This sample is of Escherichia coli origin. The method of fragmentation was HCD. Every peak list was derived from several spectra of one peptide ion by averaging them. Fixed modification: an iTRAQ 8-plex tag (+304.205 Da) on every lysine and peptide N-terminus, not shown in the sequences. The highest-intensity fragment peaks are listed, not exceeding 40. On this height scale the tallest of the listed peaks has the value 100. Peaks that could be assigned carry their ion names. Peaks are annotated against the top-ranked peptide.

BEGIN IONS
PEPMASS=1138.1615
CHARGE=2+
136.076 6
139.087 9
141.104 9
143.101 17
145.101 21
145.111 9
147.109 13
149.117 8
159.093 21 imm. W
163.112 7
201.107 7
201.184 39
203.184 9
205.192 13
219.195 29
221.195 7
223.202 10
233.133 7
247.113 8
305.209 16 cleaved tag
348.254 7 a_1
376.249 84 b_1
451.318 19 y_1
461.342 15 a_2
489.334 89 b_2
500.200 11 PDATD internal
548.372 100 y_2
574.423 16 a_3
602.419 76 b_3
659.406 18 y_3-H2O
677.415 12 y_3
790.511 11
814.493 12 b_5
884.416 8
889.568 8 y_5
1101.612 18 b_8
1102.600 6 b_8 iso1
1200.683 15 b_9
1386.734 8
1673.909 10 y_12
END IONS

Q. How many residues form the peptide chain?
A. Residues: 15.

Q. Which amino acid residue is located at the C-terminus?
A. That is lysine (K).

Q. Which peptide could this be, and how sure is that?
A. ALLPDATDVWVIEPK
Estimated confidence: 0.99

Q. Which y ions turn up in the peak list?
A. y1, y2, y3, y5 and y12.

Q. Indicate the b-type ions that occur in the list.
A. b1, b2, b3, b5, b8 and b9.

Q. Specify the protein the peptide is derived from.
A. 1,4-alpha-glucan branching enzyme GlgB (glgB, P07762), residues 38 to 52.